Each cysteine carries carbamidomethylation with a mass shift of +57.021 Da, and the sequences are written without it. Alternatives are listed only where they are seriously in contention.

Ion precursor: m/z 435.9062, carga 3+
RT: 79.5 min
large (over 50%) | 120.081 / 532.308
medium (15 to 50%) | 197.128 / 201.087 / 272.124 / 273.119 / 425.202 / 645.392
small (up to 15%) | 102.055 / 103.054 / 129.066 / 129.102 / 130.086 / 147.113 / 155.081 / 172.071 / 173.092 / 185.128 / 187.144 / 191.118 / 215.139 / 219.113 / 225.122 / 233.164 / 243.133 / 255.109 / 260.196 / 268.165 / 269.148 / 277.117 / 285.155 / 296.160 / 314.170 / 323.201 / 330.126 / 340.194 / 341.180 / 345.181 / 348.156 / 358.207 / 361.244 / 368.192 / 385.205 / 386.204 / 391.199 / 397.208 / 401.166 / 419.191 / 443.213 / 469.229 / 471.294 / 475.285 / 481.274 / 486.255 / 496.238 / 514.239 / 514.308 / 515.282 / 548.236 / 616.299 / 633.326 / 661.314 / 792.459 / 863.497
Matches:
  EIAEAFLGNTIK (0.99)
Molecular formula: C59H96N14O19; Monoisotopic mass: 1304.6976 Da; Matched intensity: 83%; Observed mass: 1304.697 Da; Order not shown by the fragments: E1-I2
Ion assignments: [(102.055, "a1"), (120.081, "imm. F"), (129.102, "y1-18"), (130.086, "y1-17"), (147.113, "y1"), (172.071, "GN internal"), (173.092, "AE-28 internal"), (185.128, "IA internal"), (191.118, "AF-28 internal"), (201.087, "AE internal"), (215.139, "a2"), (219.113, "AF internal"), (225.122, "b2-18"), (243.133, "b2"), (255.109, "GNT-18 internal"), (260.196, "y2"), (272.124, "AEA internal"), (273.119, "GNT internal"), (285.155, "LGN internal"), (296.160, "b3-18"), (314.170, "b3"), (323.201, "y6^2"), (348.156, "EAF internal"), (361.244, "y3"), (385.205, "IAEA internal"), (386.204, "LGNT internal"), (419.191, "AEAF internal"), (425.202, "b4-18"), (443.213, "b4"), (475.285, "y4"), (496.238, "b5-18"), (515.282, "y5-17"), (532.308, "y5"), (633.326, "a6"), (645.392, "y6"), (661.314, "b6"), (792.459, "y7"), (863.497, "y8")]

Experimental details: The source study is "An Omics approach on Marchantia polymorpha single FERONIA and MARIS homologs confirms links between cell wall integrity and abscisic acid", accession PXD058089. In terms of species, the sample is from Marchantia polymorpha. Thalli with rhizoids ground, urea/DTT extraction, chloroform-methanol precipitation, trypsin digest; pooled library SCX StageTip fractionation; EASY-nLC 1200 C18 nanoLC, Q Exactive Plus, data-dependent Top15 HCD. Conditions of this sample: run type: fraction series; material: thallus with rhizoids; pooled conditions: Tak-1, Tak-2, Mpfer-1, Mpmri-1; extract: strong cation exchange fractionation; fraction: SCX fraction 7. The protease used was trypsin. Recorded with HCD fragmentation (instrument: Q Exactive Plus).